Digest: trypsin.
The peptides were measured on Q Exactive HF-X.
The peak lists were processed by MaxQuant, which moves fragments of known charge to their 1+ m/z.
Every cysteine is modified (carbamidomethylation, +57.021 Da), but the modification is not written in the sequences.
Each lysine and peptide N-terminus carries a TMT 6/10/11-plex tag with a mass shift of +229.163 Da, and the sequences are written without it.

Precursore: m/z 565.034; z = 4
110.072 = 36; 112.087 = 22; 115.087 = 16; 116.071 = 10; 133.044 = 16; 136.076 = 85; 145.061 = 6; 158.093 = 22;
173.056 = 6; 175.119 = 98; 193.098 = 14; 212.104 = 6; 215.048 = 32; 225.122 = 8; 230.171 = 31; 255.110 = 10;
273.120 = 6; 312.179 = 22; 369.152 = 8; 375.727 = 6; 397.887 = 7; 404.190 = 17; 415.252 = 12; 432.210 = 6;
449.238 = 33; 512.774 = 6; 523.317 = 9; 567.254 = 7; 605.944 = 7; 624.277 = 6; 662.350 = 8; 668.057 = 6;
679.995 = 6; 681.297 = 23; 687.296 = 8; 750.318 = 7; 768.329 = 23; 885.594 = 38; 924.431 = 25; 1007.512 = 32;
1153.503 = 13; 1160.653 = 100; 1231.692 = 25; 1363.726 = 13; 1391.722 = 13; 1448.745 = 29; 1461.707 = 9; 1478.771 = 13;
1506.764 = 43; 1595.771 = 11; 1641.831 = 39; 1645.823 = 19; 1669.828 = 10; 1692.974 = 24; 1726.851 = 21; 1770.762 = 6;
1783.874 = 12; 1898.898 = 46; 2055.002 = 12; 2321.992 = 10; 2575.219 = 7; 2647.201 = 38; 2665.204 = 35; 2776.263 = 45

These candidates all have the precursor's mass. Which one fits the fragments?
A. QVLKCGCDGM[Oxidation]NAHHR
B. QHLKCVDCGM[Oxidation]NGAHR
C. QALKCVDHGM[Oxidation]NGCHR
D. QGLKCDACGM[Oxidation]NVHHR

D, sequence QGLKCDACGM[Oxidation]NVHHR. Matches among the b and y ions: 4 for A, 2 for B, 2 for C and 13 for D.

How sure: 0.99
Peak annotations:
* 175.119 = y1 +R
* 312.179 = y2 +H
* 449.238 = y3 +H
* 225.122 = y3++
* 662.350 = y5 +NV
* 415.252 = b2 +QG
* 885.594 = b4 +LK
* 523.317 = b5++ +C
* 1160.653 = b6 +D
* 1231.692 = b7 +A
* 1391.722 = b8 +C
* 1448.745 = b9 +G
* 1595.771 = b10 +M[Oxidation]
* 158.093 = y1-NH3
* 432.210 = y3-NH3
* 1645.823 = b11-CH4SO
* 1363.726 = a8
* 110.072 = H immonium
* 112.087 = R-NH3 immonium
* 133.044 = C(cam) immonium
* 230.171 = intact tag